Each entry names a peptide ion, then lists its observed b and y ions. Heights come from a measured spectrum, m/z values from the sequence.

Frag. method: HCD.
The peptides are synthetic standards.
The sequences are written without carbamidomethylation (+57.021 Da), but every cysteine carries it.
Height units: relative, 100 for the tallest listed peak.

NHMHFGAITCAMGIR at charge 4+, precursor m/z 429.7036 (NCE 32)
175.119	27	y1
238.636	3	y4^2+
252.109	13	b2
260.608	1	b4^2+
288.203	6	y2
334.142	3	b5^2+
345.224	100	y3
354.170	3	y6^2+
362.653	32	b6^2+
383.150	5	b3
398.171	86	b7^2+
454.713	26	b8^2+
476.265	81	y4
505.237	11	b9^2+
520.208	11	b4
547.302	35	y5
585.253	3	b10^2+
667.277	4	b5
707.333	4	y6
724.298	4	b6
795.336	31	b7
908.420	7	b8
1009.467	1	b9

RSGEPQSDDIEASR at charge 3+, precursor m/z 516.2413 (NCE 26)
175.119	3	y1
244.140	1	b2
262.151	7	y2
264.132	3	b5^2+
288.161	5	y5^2+
301.162	2	b3
328.162	15	b6^2+
333.188	28	y3
371.678	10	b7^2+
429.191	2	b8^2+
430.204	100	b4
446.704	2	y8^2+
462.231	81	y4
486.704	7	b9^2+
527.257	9	b5
559.260	13	y10^2+
575.315	25	y5
607.768	2	b11^2+
655.316	32	b6
690.342	32	y6
742.348	4	b7
805.369	27	y7
857.375	5	b8
892.401	57	y8
972.402	27	b9
1020.459	2	y9
1085.486	2	b10

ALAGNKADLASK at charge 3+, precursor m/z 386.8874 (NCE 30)
147.113	23	y1
185.128	36	b2
234.145	36	y2
305.182	12	y3
366.716	9	y7^2+
418.266	20	y4
423.738	12	y8^2+
452.248	41	y9^2+
487.767	100	y10^2+
533.293	14	y5
544.309	9	y11^2+
604.330	40	y6
732.425	14	y7
741.389	9	b8
846.468	7	y8
903.489	4	y9

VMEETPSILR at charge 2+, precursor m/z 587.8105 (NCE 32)
175.119	11	y1
231.116	25	b2
288.203	10	y2
293.190	10	y5^2+
343.713	2	y6^2+
360.159	7	b3
488.319	5	y4
489.201	2	b4
538.276	1	y9^2+
585.372	66	y5
686.420	38	y6
815.462	43	y7
944.505	100	y8
1075.545	14	y9

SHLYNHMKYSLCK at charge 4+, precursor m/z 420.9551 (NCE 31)
147.113	20	y1
210.617	1	y3^2+
225.098	100	b2
307.143	69	y2
308.148	9	b5^2+
335.665	2	y5^2+
338.182	43	b3
356.177	13	y8^3+
376.677	13	b6^2+
392.187	5	b9^3+
420.228	45	y3
442.198	5	b7^2+
448.546	3	y10^3+
465.233	11	y7^2+
486.241	11	y11^3+
501.246	9	b4
506.245	5	b8^2+
507.260	46	y4
512.236	2	b12^3+
531.927	4	y12^3+
533.762	18	y8^2+
587.777	4	b9^2+
590.784	13	y9^2+
615.289	13	b5
631.293	5	b10^2+
670.323	24	y5
672.315	19	y10^2+
752.347	5	b6
798.418	9	y6
883.388	3	b7
929.458	5	y7
1066.517	1	y8

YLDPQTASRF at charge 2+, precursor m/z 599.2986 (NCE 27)
166.086	26	y1
277.155	27	b2
322.187	2	y2
355.185	2	y6^2+
392.182	29	b3
403.711	54	y7^2+
409.219	4	y3
461.225	18	y8^2+
480.257	10	y4
516.759	7	b9^2+
581.304	20	y5
709.363	10	y6
806.416	100	y7
921.442	64	y8
1032.511	9	b9
1034.526	6	y9

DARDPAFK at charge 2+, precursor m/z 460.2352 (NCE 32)
147.113	44	y1
187.071	2	b2
229.603	3	b4^2+
278.130	4	b5^2+
294.181	41	y2
313.648	2	b6^2+
343.172	27	b3
365.218	8	y3
402.722	15	y7^2+
458.199	100	b4
462.271	48	y4
555.252	9	b5
577.298	2	y5
626.289	69	b6
773.358	23	b7

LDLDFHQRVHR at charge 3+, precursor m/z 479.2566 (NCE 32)
175.119	19	y1
229.118	13	b2
312.178	2	y2
348.207	3	y5^2+
411.246	2	y3
416.736	7	y6^2+
490.270	54	y7^2+
547.784	31	y8^2+
604.326	100	y9^2+
661.839	86	y10^2+
695.406	1	y5

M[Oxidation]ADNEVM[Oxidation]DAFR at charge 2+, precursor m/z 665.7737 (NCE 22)
175.119	29	y1
219.080	81	b2
322.187	35	y2
334.107	35	b3
393.224	27	y3
448.150	24	b4
499.224	4	y8^2+
508.251	47	y4
577.192	63	b5
655.287	100	y5
676.261	30	b6
754.355	95	y6
823.296	5	b7
883.398	44	y7
997.441	71	y8
1009.360	11	b9
1112.468	91	y9
1156.429	11	b10
1183.505	19	y10

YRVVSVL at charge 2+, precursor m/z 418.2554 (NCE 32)
132.102	94	y1
231.170	5	y2
303.174	4	b5^2+
320.172	16	b2
419.240	10	b3
518.309	18	b4
605.341	100	b5
704.409	47	b6